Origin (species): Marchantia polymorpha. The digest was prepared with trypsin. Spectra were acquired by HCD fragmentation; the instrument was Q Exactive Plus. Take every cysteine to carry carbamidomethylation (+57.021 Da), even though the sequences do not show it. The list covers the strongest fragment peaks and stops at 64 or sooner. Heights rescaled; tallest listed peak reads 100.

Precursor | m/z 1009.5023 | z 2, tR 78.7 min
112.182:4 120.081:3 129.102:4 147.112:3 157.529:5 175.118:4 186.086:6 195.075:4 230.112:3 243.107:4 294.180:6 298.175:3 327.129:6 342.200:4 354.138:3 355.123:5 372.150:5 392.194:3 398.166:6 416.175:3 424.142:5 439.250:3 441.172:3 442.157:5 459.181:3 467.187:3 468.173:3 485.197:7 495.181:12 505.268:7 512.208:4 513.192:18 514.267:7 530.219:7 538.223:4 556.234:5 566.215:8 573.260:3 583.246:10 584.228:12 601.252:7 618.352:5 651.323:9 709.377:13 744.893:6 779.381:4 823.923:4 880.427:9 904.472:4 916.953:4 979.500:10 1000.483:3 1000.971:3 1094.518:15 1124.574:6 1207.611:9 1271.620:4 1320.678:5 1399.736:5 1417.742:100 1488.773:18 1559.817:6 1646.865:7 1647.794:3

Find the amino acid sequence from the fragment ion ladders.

A neutral mass of 2016.990 Da follows from the precursor at m/z 1009.5023 with charge 2+.

With water plus a proton (19.018) as the starting point, the y ladder from the C-terminus reads:
y1 147.112: +128.094 = K
y2 294.180: +147.068 = F
y4 514.267: +220.087 = perhaps G + Y (order unknown)
y5 651.323: +137.056 = H
y6 779.381: +128.058 = Q
y7 880.427: +101.046 = T
y8 979.500: +99.073 = V
y9 1094.518: +115.018 = D
y10 1207.611: +113.093 = L/I
y11 1320.678: +113.067 = L/I
y12 1417.742: +97.064 = P
y13 1488.773: +71.031 = A
y14 1559.817: +71.044 = A
y15 1646.865: +87.048 = S
Going from the last y ion to the whole peptide (MH+): 371.13 = a gap, not read here

Starting from a proton (1.007), the b series reads from the N-terminus:
b2 186.086: +185.079 = perhaps A + N, or G + Q (order unknown)
b3 243.107: +57.021 = G
b4 372.150: +129.043 = E
b5 459.181: +87.031 = S
b6 530.219: +71.038 = A
b7 601.252: +71.033 = A

Reading, N- to C-terminus: (185.079 Da)GESAAPLLDVTQH(220.087 Da)FK (unresolved stretches are given as masses). Each L may be isoleucine.

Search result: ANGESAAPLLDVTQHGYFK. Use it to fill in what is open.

Gap 185.079 -> AN (185.080)
Gap 220.087 -> GY (220.085)
The peptide's calculated mass is 2016.991 Da.

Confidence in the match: confident, 98%
Ion assignments:
y1 +K 147.112
y2 +F 294.180
y4 +GY 514.267
y5 +H 651.323
y6 +Q 779.381
y7 +T 880.427
y8 +V 979.500
y9 +D 1094.518
y10 +L 1207.611
y11 +L 1320.678
y12 +P 1417.742
y12^2 709.377
y13 +A 1488.773
y13^2 744.893
y14 +A 1559.817
y15 +S 1646.865
y15^2 823.923
y17^2 +GE 916.953
b2 +AN 186.086
b3 +G 243.107
b4 +E 372.150
b5 +S 459.181
b6 +A 530.219
b7 +A 601.252
y1-18 129.102
y12-18 1399.736
b4-18 354.138
b4-17 355.123
b5-18 441.172
b5-17 442.157
b6-18 512.208
b6-17 513.192
b7-18 583.246
b7-17 584.228
a7 573.260
precursor-18^2 1000.483
int TQ 230.112
int LLD 342.200
int PLLD 439.250
immonium F 120.081